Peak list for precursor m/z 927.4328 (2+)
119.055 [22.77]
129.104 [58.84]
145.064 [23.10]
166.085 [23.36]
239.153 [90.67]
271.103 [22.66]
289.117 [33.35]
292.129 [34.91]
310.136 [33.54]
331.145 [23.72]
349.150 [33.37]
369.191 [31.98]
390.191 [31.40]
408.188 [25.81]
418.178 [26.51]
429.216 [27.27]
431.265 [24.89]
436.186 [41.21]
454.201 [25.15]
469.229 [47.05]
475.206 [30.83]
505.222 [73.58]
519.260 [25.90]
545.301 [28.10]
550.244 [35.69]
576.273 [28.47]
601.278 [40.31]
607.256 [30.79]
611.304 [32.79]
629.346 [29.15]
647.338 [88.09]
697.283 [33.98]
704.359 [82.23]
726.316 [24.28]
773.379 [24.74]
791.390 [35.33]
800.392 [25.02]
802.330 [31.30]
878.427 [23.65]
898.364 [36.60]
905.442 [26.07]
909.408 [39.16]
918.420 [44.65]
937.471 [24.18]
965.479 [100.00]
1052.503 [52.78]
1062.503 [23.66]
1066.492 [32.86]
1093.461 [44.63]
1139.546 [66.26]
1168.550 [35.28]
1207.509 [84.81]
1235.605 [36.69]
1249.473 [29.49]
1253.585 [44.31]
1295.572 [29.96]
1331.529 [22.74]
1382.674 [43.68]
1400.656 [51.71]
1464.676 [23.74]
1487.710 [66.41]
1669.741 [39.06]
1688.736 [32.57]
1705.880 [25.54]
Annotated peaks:
166.085,y1
289.117,int. SSGG
292.129,y3-H2O
310.136,y3
349.150,y4-H2O
390.191,b4
429.216,b5-H2O
436.186,y5-H2O
454.201,y5
647.338,b7
697.283,y8-H2O
704.359,b8
800.392,b10-H2O
802.330,y9
918.420,parent-H2O(2+)
937.471,a11
965.479,b11
1052.503,b12
1093.461,y12
1139.546,b13
1207.509,y14
1253.585,b15
1400.656,b16
1688.736,b20
Sequence: SSSKGSLGGGFSSGGFSGGSF, probability 90%
PTMs: none
Intensity explained: 44%
Bonds covered: 11 of 20
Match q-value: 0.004
Organism: Homo sapiens
Stretches of unproven order: S1-K4, G5-L7, G10-F11, S17-G18, G19-S20

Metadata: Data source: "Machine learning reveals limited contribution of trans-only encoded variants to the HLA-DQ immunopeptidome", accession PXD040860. Sample origin: Homo sapiens. HLA-DQ affinity purification with SPVL3 antibody from cell pellets, acid elution, offline C18 RP-HPLC fractionation at pH 2 (2-min fractions), with iRT peptides added; nanoLC C18 gradient, TripleTOF 5600, positive mode IDA with CID. The sample: run type: fraction series; strain: IHW09084; material: HLA-homozygous B lymphoblastoid cells; medium: RPMI with 15% fetal bovine serum and sodium pyruvate; extract: HLA-DQ-bound peptides (SPVL3 antibody affinity eluate); fraction: RP-HPLC fraction 16. These peptides were analyzed without prior protease digestion. Instrument = TripleTOF 5600.